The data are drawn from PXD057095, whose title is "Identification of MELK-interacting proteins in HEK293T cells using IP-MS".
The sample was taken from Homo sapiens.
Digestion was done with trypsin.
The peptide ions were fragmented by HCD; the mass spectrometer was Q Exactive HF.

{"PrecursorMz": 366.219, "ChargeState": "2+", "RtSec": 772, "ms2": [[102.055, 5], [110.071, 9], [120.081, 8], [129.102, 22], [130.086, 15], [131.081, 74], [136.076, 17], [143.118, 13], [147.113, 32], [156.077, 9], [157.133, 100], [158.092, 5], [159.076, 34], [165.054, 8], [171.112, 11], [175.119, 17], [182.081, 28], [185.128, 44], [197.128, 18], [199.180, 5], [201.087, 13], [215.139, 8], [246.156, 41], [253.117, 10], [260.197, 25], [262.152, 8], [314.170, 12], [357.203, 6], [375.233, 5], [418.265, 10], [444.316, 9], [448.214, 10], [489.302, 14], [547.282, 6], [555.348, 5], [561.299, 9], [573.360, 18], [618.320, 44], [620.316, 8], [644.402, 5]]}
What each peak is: 131.081 = a2 | 159.076 = b2 | 147.113 = y1 | 260.197 = y2 | 129.102 = y1-H2O | 573.360 = y5 | 130.086 = y1-NH3 | 314.170 = internal EAI | 444.316 = y4 | 102.055 = immonium E | 555.348 = y5-H2O | 644.402 = y6
Putative IDs: {"SAEAILK": "50%", "SAEALLK": "50%"}
Precursor neutral mass: 730.423 Da